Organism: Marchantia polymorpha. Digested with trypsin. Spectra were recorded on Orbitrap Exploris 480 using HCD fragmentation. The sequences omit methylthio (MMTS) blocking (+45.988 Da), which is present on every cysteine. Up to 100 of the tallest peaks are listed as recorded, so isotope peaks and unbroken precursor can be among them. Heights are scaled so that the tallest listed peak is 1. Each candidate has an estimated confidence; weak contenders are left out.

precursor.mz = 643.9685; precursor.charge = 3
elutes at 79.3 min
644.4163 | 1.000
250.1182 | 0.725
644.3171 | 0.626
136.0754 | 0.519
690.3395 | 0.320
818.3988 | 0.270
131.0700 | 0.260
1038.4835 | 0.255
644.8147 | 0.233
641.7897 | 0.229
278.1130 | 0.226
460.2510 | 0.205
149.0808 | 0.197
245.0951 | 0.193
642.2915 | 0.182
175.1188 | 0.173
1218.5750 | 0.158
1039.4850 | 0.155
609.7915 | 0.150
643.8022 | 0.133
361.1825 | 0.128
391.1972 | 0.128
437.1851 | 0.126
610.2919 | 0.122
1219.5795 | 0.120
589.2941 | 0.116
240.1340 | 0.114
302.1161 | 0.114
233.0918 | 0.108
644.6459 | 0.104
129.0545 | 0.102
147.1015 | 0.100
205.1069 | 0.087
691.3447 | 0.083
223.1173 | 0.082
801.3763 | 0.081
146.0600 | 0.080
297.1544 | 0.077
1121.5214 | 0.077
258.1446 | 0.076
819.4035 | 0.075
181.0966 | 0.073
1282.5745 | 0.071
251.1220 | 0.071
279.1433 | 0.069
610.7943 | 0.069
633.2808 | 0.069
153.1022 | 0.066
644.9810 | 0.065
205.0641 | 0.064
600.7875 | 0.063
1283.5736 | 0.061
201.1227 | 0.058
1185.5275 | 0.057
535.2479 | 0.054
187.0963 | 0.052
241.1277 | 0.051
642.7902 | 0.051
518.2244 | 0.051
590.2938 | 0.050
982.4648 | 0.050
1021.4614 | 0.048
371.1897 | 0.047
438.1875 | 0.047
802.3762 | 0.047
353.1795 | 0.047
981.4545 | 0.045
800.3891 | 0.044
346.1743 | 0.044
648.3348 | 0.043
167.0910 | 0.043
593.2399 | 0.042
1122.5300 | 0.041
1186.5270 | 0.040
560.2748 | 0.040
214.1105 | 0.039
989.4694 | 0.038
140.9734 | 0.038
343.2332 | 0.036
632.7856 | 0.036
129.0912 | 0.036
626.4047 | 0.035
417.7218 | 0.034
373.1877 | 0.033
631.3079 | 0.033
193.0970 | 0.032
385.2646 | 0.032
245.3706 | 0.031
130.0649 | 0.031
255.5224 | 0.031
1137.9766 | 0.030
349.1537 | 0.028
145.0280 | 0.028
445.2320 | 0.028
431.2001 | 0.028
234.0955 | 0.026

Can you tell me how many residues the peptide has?
The peptide is 17 residues long.

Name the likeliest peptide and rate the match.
{"NYISGLPM(ox)GYQTEVGER": "secure"}

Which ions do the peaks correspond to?
136.08 → imm(Y)
175.12 → y1
181.10 → y3++
201.12 → int. IS
205.06 → int. M(ox)G
240.13 → int. ISG-H2O
245.10 → int. PM(ox)
250.12 → a2
251.12 → a2 isotope
258.14 → int. ISG
278.11 → b2
302.12 → int. PM(ox)G
361.18 → y3
373.19 → b3-H2O
391.20 → b3
460.25 → y4
518.22 → b5-NH3
535.25 → b5
589.29 → y5
590.29 → y5 isotope
593.24 → int. PM(ox)GYQ
609.79 → y11-CH4SO++
610.29 → y11-CH4SO++ isotope
610.79 → y11-CH4SO++ 2nd isotope
631.31 → b6-NH3
632.79 → y11-H2O++
633.28 → y11-NH3++
641.79 → y11++
642.29 → y11++ isotope
642.79 → y11++ 2nd isotope
648.33 → b6
690.34 → y6
691.34 → y6 isotope
800.39 → y7-H2O
801.38 → y7-NH3
802.38 → y7-NH3 isotope
818.40 → y7
819.40 → y7 isotope
981.45 → y8
982.46 → y8 isotope
1021.46 → y9-NH3
1038.48 → y9
1039.49 → y9 isotope
1121.52 → y10-CH4SO
1122.53 → y10-CH4SO isotope
1185.53 → y10
1186.53 → y10 isotope
1218.58 → y11-CH4SO
1219.58 → y11-CH4SO isotope
1282.57 → y11
1283.57 → y11 isotope

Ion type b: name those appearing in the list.
b2, b3, b5 and b6.